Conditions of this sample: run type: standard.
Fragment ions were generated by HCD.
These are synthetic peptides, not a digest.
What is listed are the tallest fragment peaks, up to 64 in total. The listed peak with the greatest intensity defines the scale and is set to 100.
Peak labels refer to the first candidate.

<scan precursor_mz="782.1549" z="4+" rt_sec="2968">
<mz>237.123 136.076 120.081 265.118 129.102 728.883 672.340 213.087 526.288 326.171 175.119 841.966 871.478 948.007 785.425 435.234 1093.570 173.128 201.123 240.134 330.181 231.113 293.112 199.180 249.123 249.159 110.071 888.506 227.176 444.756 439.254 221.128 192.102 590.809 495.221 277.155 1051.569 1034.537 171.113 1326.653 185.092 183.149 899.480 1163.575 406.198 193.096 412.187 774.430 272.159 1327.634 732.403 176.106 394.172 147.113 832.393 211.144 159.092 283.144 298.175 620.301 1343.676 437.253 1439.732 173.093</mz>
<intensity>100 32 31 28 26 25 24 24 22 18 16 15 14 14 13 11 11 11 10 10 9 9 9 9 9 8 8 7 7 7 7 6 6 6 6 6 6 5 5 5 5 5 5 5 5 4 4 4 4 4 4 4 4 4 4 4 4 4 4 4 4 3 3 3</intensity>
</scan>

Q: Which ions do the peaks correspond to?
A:
175.119 → y1 +R
435.234 → y3 +PY
888.506 → y7
444.756 → y7^2+
1051.569 → y8 +Y
526.288 → y8^2+
590.809 → y9^2+ +E
1343.676 → y10 +Y
672.340 → y10^2+
728.883 → y11^2+ +I
785.425 → y12^2+ +I
841.966 → y13^2+ +I
899.480 → y14^2+ +D
948.007 → y15^2+ +P
1093.570 → y18^2+ +GSF
265.118 → b2 +TY
412.187 → b3 +F
774.430 → y6-17
871.478 → y7-17
1034.537 → y8-17
1163.575 → y9-17
1326.653 → y10-17
1439.732 → y11-17
394.172 → b3-18
495.221 → b4-18
237.123 → a2
171.113 → VA internal
173.128 → TV-28 internal
185.092 → PS internal
199.180 → II-28 internal
201.123 → TV internal
213.087 → PD internal
221.128 → FT-28 internal
227.176 → II internal
231.113 → FT-18 internal
249.123 → FT internal
249.159 → IY-28 internal
272.159 → TVA internal
277.155 → IY internal
293.112 → YE internal
298.175 → PSL internal
326.171 → PDI internal
406.198 → IYE internal
439.254 → PDII internal
120.081 → F immonium
136.076 → Y immonium

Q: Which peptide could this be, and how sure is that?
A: TYFTVAEKGSFPDIIIYEYPSLRPYR, firm

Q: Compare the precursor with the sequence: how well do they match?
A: Compared with the calculated m/z (782.1550), the error amounts to -0.2 ppm.

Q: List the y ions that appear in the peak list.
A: y1, y3, y7, y8, y9, y10, y11, y12, y13, y14, y15 and y18.

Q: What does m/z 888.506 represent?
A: m/z 888.506 is y7: the last 7 residues (PSLRPYR), charge 1+.

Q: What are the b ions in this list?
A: b2 and b3.